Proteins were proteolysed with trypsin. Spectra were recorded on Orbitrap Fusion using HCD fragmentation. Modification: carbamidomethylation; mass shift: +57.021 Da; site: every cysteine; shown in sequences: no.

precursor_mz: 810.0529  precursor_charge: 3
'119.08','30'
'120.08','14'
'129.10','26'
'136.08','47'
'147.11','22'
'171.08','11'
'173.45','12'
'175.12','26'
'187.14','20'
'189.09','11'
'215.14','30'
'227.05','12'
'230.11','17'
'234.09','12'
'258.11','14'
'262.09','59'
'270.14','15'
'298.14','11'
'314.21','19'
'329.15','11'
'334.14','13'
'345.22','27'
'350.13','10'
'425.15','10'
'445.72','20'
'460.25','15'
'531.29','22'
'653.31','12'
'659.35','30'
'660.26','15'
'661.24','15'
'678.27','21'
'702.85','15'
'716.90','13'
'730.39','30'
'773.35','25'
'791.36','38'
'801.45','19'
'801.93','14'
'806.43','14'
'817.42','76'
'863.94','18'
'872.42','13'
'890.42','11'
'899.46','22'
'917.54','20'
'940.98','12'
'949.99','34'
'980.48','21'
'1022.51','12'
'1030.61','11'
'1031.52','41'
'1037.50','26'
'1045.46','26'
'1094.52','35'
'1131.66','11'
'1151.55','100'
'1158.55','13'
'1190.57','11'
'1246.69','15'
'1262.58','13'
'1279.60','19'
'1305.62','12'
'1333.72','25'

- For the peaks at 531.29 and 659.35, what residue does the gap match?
  The interval measures 128.06 and matches glutamine (Q), residue mass 128.06.

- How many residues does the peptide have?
  A total of 24 residues.

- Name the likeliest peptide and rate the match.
  QEASFDIVASTQGGGYSAQADAVR
Match confidence: very strong

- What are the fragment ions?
  imm. F 120.08
imm. Y 136.08
int ST-H2O 171.08
y1 175.12
int ST 189.09
a2 230.11
b2 258.11
b3 329.15
y3 345.22
int SFD 350.13
y4 460.25
y5 531.29
y6 659.35
b6-H2O 660.26
b6-NH3 661.24
b6 678.27
y7 730.39
b7-H2O 773.35
b7 791.36
y8 817.42
b8-H2O 872.42
b8 890.42
y9 980.48
y10 1037.50
y11 1094.52
y12 1151.55
y13-NH3 1262.58
y13 1279.60

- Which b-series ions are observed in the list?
  b2, b3, b6, b7 and b8.

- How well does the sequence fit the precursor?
  Referenced to the computed m/z of 810.0507, the error is +2.7 ppm.